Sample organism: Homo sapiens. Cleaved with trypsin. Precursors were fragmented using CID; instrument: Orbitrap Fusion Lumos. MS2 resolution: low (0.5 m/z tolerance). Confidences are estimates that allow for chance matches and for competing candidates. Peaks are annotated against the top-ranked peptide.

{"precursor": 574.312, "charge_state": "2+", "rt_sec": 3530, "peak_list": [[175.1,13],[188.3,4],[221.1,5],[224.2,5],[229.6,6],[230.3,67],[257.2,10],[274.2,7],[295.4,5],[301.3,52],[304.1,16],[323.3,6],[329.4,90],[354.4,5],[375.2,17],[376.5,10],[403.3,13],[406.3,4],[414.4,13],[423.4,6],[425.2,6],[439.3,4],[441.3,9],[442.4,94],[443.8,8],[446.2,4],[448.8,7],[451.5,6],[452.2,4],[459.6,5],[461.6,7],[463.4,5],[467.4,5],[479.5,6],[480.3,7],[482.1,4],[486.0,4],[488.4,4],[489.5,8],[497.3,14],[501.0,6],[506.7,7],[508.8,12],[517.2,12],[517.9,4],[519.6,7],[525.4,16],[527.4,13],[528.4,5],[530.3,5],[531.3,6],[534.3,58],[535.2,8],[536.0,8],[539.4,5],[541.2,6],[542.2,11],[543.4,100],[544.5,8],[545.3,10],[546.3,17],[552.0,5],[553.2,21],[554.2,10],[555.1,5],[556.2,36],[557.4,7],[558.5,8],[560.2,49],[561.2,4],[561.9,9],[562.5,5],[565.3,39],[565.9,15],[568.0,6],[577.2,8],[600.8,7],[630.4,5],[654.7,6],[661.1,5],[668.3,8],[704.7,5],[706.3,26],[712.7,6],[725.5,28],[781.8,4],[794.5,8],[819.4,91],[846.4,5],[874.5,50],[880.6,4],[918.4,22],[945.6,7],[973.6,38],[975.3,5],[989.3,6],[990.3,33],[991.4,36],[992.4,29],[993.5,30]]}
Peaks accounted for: [(175.1, "y1 +R"), (274.2, "y2 +V"), (480.3, "y4 +GC(+45.99)"), (577.2, "y5 +P"), (706.3, "y6 +E"), (819.4, "y7 +I"), (329.4, "b1 +(+229.16)-V"), (442.4, "b2 +I"), (668.3, "b4 +EP"), (725.5, "b5 +G"), (874.5, "b6 +C(+45.99)"), (973.6, "b7 +V"), (257.2, "y2-NH3"), (301.3, "a1"), (414.4, "a2"), (543.4, "a3"), (945.6, "a7"), (565.3, "prec-H2O²⁺")]
Best hit: (+229.16)-VIEPGC(+45.99)VR (high, 99%)
Modified residues: a TMT 6/10/11-plex tag on the N-terminus and methylthio (MMTS) blocking on C6
Elemental formula: C46[13C]4H87N12[15N]O13S2
Organism: Homo sapiens
Observed mass: 1146.609 Da